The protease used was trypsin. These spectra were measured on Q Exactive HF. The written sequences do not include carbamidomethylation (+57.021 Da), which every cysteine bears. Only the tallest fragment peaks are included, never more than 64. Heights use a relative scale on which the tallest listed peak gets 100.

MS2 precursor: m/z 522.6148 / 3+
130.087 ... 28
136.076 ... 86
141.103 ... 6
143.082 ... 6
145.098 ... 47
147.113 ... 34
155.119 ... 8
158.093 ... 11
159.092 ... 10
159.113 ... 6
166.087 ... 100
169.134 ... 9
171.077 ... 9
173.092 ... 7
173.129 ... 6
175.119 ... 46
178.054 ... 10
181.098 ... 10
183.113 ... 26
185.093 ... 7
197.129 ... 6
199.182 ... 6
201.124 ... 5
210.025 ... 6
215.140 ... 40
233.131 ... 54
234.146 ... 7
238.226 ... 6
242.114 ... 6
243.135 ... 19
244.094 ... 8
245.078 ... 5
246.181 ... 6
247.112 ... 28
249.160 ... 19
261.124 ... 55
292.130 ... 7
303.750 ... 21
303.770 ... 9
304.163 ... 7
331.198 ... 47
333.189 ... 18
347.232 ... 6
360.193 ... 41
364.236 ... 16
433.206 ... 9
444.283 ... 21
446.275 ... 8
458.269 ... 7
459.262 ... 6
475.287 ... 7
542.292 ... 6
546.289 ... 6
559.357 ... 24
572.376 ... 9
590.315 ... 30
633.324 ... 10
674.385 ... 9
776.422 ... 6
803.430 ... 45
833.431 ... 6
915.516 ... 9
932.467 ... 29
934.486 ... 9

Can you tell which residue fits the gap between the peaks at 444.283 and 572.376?
Here the gap is 128.093, a match for lysine (K) with its residue mass of 128.095.

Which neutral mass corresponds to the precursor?
That works out to 1564.823 Da: (m/z − 1.00728) × 3.

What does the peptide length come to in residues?
Length: 13 residues.

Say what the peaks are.
147.113 = y1 | 234.146 = y2 | 331.198 = y3 | 444.283 = y4 | 572.376 = y5 | 915.516 = y8 | 247.112 = b2 | 360.193 = b3 | 130.087 = y1-NH3 | 183.113 = b2-CH4SO | 459.262 = b4-CH4SO | 136.076 = imm(Y)

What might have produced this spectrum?
VM(+15.99)IYQDEVKLPSK (confidence 99%)

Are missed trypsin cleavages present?
missed=1; after K9.

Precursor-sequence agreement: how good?
Calculation gives m/z 522.6130, hence an error of +3.5 ppm.

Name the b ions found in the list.
b2 and b3.

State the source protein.
Caveolae associated protein 1 (CAVIN1, F7CS30), residues 184 to 196.